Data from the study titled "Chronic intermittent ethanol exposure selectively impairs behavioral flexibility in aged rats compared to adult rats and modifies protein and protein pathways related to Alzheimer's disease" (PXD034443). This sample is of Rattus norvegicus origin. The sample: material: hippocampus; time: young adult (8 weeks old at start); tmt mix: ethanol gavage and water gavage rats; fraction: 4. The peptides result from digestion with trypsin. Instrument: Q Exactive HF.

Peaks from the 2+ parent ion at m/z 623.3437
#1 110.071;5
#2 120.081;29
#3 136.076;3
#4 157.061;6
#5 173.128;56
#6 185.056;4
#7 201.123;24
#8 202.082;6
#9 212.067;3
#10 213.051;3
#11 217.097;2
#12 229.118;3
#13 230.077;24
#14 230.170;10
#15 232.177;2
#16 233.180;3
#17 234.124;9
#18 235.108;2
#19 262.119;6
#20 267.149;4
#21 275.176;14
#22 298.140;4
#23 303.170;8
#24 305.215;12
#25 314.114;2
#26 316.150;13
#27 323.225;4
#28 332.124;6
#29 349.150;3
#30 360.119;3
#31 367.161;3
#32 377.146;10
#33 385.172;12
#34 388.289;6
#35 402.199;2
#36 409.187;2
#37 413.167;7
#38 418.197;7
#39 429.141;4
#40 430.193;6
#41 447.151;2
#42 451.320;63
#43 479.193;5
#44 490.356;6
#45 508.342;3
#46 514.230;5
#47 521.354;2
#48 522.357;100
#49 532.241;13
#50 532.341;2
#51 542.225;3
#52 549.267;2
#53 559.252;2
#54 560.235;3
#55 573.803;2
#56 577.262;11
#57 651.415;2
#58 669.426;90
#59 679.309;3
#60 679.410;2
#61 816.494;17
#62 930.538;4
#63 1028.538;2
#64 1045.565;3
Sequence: SLDNFFAK[+304.2071]
Confidence in the match: secure, 99%
Modified residues: a TMTpro tag on K8 | Monoisotopic mass: 1244.6726 Da | Explained intensity: 75% | Bond coverage: 6 of 7 | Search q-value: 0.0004 | Order not fixed by the main ion series: S1-L2
Annotated peaks: 451.320 is y1 +K[+304.2071], 522.357 is y2 +A, 669.426 is y3 +F, 816.494 is y4 +F, 930.538 is y5 +N, 1045.565 is y6 +D, 201.123 is b2 +SL, 316.150 is b3 +D, 430.193 is b4 +N, 577.262 is b5 +F, 651.415 is y3-H2O, 1028.538 is y6-NH3, 298.140 is b3-H2O, 413.167 is b4-NH3, 559.252 is b5-H2O, 560.235 is b5-NH3, 173.128 is a2, 402.199 is a4, 549.267 is a5, 202.082 is internal DN-CO, 229.118 is internal LD, 230.077 is internal DN, 234.124 is internal NF-CO, 262.119 is internal NF, 377.146 is internal DNF, 409.187 is internal NFF, 120.081 is immonium F, 305.215 is tag ion